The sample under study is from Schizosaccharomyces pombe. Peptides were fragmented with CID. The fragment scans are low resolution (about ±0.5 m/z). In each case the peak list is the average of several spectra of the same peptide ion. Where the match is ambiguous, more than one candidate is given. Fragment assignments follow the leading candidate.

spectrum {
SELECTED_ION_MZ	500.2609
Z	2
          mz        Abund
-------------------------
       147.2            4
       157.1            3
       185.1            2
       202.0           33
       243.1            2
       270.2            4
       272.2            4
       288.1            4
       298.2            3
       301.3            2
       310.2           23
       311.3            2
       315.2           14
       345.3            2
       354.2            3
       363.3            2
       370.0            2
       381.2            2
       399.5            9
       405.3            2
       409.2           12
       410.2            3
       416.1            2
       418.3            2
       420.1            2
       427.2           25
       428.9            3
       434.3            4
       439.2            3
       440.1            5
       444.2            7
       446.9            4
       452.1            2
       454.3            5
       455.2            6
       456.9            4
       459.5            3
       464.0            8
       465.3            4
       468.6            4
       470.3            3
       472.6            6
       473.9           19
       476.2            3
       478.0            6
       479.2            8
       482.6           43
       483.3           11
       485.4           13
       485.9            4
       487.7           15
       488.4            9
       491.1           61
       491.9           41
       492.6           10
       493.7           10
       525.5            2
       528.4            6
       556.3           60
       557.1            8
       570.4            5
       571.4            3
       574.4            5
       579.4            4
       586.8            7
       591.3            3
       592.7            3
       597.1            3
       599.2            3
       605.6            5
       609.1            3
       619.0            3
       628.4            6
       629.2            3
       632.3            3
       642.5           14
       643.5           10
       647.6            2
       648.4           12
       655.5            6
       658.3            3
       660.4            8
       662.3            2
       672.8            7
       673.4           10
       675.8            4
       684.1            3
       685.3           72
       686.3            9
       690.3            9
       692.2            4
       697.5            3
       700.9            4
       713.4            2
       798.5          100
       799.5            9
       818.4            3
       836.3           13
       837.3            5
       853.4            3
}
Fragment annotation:
- 185.1: b2-NH3+
- 202.0: b2+
- 298.2: b3-NH3+
- 310.2: y2+
- 315.2: b3+
- 409.2: y3+
- 410.2: y3+ isotope
- 427.2: b4-NH3+
- 444.2: b4+
- 491.1: precursor-H2O++
- 556.3: y4+
- 591.3: b5+
- 685.3: y5+
- 686.3: y5+ isotope
- 690.3: b6+
- 798.5: y6+
- 799.5: y6+ isotope
- 836.3: b7-NH3+
- 837.3: b7-NH3+ isotope
- 853.4: b7+
Suggested sequence: SNLEFVYK
Match probability: 0.99
Modified residues: none
Explained intensity: 49%
Cleavages seen: 6 of 7
Protein's organism: Schizosaccharomyces pombe
Residues whose order the peaks leave open: S1-N2